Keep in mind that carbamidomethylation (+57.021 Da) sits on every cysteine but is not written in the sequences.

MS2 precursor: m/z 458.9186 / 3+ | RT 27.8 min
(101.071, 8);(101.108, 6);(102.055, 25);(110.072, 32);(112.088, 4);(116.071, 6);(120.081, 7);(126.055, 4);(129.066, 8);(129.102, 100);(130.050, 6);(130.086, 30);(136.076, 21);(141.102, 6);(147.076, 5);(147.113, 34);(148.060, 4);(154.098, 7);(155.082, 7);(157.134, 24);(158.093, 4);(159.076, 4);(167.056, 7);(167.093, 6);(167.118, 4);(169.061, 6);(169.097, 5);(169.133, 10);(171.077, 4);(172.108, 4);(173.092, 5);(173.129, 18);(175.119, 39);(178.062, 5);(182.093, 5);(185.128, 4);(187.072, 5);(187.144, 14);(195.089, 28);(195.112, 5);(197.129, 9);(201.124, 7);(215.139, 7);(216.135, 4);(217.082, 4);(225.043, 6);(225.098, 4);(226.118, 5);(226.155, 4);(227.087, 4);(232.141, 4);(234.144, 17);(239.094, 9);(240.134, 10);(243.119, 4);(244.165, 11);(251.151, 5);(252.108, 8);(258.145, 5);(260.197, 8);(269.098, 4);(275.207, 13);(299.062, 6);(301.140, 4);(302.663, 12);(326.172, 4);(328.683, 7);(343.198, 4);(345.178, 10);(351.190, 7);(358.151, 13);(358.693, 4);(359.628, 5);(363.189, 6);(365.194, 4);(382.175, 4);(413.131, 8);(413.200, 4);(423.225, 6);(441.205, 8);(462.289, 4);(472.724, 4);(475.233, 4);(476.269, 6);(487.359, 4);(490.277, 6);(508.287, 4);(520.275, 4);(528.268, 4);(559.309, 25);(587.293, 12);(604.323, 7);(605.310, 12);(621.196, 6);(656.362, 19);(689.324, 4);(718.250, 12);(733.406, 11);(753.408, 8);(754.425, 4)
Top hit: EKIHNPPPVESK (near certain, 99%)
PTMs: none
Elemental formula: C61H99N17O19
Precursor error: +2.7 ppm
Explained intensity: 44%
Bond coverage: 8 of 11
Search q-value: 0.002
Protein match: Remorin (DBP, O80837)
Protein positions: 34-45
Fragment matches:
129.10  y1-18
147.11  y1
110.07  immonium H
130.09  y1-17
102.06  a1
559.31  y5
656.36  y6
234.14  y2
605.31  b5-17
302.66  b5-18^2
345.18  y3-18
240.13  b2-18
753.41  y7
604.32  b5-18
328.68  y6^2
351.19  b6-18^2
490.28  b4-18
101.11  immonium K
363.19  y3
423.23  int(PPVE)
258.15  b2
173.09  y3-18^2
326.17  int(PVE)
216.14  y2-18
520.28  int(PPPVE)
413.20  int(PVES)
508.29  b4
365.19  int(IHN)

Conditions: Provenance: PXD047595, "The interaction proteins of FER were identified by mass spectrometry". Sample from Arabidopsis thaliana. Peptides were produced with trypsin as the protease. The mass spectrometer used was Q Exactive Plus, with HCD as the fragmentation method.